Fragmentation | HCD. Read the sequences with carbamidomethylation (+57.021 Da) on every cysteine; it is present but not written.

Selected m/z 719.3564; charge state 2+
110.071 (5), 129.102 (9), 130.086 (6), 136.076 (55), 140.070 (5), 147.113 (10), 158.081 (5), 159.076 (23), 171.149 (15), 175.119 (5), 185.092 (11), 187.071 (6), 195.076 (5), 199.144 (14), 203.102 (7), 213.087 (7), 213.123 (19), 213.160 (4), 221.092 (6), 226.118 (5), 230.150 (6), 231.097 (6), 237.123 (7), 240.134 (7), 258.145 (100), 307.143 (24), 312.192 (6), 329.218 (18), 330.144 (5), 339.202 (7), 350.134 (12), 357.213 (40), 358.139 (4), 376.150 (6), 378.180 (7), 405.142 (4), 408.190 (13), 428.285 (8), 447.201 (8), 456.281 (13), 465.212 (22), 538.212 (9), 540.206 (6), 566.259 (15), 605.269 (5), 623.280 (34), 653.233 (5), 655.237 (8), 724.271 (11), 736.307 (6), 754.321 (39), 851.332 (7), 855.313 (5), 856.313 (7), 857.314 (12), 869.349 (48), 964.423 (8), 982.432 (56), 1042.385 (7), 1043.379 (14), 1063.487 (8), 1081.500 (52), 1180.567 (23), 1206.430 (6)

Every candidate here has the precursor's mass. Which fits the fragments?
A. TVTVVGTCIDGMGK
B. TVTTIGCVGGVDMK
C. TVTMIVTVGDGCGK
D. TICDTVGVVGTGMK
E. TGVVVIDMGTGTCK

Answer: E
Matched b and y ions per candidate: 1 for A, 1 for B, 1 for C, 1 for D and 15 for E.

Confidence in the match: 0.99
Annotation: 147.113 [y1]; 307.143 [y2]; 408.190 [y3]; 465.212 [y4]; 566.259 [y5]; 623.280 [y6]; 754.321 [y7]; 869.349 [y8]; 982.432 [y9]; 1081.500 [y10]; 1180.567 [y11]; 159.076 [b2]; 258.145 [b3]; 357.213 [b4]; 456.281 [b5]; 129.102 [y1-H2O]; 130.086 [y1-NH3]; 447.201 [y4-H2O]; 605.269 [y6-H2O]; 736.307 [y7-H2O]; 851.332 [y8-H2O]; 964.423 [y9-H2O]; 1063.487 [y10-H2O]; 240.134 [b3-H2O]; 339.202 [b4-H2O]; 230.150 [a3]; 329.218 [a4]; 428.285 [a5]; 171.149 [int. VV-CO]; 199.144 [int. VV]; 213.160 [int. VI]; 405.142 [int. DMGT]